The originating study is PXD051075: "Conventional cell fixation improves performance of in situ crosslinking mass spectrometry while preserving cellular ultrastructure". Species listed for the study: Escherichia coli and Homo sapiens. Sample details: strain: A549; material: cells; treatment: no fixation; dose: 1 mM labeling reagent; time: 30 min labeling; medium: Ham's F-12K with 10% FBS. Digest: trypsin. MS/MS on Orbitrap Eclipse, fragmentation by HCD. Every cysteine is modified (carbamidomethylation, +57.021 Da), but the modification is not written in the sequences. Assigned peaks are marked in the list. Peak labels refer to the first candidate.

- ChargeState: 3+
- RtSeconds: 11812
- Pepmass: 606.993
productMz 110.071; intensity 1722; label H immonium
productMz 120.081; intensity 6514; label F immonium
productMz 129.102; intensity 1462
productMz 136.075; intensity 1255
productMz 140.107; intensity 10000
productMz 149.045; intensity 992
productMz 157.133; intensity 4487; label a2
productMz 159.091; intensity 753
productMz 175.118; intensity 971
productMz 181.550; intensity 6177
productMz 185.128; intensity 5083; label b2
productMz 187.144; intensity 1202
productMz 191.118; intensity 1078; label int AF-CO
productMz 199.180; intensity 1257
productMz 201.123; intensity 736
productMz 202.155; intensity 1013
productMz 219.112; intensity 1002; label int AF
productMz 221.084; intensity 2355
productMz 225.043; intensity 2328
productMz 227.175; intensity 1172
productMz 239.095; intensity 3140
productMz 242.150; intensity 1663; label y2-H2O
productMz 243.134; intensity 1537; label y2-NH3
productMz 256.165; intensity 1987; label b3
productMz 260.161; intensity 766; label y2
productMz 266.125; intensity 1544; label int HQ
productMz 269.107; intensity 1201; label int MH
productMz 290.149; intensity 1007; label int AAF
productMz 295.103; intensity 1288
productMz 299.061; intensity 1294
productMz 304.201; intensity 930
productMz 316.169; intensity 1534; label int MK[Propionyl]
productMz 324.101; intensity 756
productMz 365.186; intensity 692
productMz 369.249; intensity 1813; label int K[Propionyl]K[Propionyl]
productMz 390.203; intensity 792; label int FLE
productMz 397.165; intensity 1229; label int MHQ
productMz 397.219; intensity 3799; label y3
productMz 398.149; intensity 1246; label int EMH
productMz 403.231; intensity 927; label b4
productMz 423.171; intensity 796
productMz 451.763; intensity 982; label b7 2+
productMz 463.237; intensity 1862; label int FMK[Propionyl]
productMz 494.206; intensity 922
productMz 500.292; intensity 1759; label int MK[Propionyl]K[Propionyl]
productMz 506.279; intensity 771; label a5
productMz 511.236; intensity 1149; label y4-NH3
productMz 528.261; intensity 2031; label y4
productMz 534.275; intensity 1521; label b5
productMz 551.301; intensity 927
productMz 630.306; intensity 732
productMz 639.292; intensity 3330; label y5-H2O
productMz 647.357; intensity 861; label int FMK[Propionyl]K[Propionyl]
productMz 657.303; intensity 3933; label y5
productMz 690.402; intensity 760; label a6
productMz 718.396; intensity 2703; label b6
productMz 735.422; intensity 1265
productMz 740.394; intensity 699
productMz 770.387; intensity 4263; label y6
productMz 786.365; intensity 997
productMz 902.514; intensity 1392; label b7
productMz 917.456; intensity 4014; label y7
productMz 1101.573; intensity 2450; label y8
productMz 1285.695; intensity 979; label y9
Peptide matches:
* LAAFMK[Propionyl]K[Propionyl]FLEMHQL | fairly high, 90%
Elemental formula: C86H135N19O20S2
Calculated monoisotopic mass: 1817.9572 Da
Bonds covered: 11 of 13
Species: Homo sapiens
Measured neutral mass: 1817.957 Da
Order not fixed by the main ion series: L1-A2, Q13-L14